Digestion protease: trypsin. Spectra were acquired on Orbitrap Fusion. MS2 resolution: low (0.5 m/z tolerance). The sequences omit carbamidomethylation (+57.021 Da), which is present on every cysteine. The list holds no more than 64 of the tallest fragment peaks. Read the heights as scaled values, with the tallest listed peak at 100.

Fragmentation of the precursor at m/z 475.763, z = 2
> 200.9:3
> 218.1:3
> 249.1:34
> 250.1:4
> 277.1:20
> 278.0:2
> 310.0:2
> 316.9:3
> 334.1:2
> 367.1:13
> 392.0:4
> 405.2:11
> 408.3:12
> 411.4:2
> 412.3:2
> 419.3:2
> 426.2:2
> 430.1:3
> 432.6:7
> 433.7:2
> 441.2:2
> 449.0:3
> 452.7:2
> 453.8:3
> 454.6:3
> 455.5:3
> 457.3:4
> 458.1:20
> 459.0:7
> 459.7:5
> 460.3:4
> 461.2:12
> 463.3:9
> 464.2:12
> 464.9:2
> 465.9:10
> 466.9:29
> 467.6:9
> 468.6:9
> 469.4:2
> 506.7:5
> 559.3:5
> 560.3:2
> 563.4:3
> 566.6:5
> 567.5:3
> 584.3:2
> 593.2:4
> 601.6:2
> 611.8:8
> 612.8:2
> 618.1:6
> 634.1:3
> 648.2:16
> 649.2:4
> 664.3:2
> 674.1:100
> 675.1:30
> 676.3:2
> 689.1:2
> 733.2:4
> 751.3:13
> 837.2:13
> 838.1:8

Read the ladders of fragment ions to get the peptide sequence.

Neutral mass 949.511 Da (precursor m/z 475.763, 2+).

y series (read from the C-terminus; start 19.018, water plus a proton):
y2 218.1: +199.1 = a gap consistent with A + K/Q
y3 316.9: +98.8 = V
y4 430.1: +113.2 = L/I
y5 559.3: +129.2 = E
y6 674.1: +114.8 = D
y7 837.2: +163.1 = Y
Remaining mass between the last y ion and MH+: 113.3 = L/I

b ladder (N-terminus first), start = proton (1.007):
b2 277.1: +276.1 = a gap consistent with E + F, or E + M(+15.99), or L/I + Y
b3 392.0: +114.9 = D
b5 634.1: +242.1 = a gap consistent with E + L/I, or K/Q + N
b6 733.2: +99.1 = V
Last b -> MH+ - H2O (whole peptide): 199.3 = a gap consistent with A + K/Q

So far the sequence reads LYDELV<gap 199.1>, with masses in place of the unread parts. Mass does not tell L from I, so L stands for either.

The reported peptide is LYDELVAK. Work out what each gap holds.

Gap 199.1 -> AK (199.132)
The whole peptide comes to 949.512 Da, against 949.511 measured.

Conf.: 99%
Fragment matches:
200.9 y(2)-NH3
218.1 y(2)
249.1 a(2)
277.1 b(2)
316.9 y(3)
392.0 b(3)
430.1 y(4)
466.9 parent-H2O^2+
559.3 y(5)
634.1 b(5)
674.1 y(6)
675.1 y(6) iso1
733.2 b(6)
837.2 y(7)
838.1 y(7) iso1